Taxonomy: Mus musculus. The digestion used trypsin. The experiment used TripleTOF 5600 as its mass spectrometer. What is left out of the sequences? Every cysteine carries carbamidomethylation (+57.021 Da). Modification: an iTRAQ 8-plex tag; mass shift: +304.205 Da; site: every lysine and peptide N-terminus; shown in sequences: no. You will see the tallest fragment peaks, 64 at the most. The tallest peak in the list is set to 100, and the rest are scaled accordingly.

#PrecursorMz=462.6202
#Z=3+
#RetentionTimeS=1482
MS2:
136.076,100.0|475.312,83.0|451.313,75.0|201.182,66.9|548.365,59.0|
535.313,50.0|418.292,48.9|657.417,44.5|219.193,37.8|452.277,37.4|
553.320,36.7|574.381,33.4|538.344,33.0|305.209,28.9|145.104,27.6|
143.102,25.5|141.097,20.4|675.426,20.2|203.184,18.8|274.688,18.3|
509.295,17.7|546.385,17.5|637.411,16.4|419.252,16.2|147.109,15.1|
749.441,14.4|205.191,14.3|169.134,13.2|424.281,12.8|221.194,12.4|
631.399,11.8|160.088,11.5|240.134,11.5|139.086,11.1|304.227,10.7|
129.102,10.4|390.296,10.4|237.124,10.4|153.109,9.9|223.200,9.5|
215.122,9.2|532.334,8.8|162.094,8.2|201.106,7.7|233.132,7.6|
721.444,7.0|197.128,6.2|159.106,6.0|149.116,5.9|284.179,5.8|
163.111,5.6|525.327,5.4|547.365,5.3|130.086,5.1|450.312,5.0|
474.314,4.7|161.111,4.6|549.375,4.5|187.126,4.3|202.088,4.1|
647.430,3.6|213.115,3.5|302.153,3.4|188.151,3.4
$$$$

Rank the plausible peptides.
LGVTYPK [very strong]

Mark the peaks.
136.08 = Imm-Y; 274.69 = y2^2; 305.21 = whole tag; 390.30 = a1; 418.29 = b1; 451.31 = y1; 475.31 = b2; 546.39 = a3; 548.37 = y2; 574.38 = b3; 647.43 = a4; 657.42 = b4-H2O; 675.43 = b4

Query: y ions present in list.
y1 and y2.

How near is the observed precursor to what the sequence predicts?
Calculated m/z 462.6253 implies an error of -10.9 ppm.

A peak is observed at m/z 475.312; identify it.
Peak m/z 475.312 -> b2: the first 2 residues (LG), charge 1+.

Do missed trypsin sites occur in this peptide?
No, none.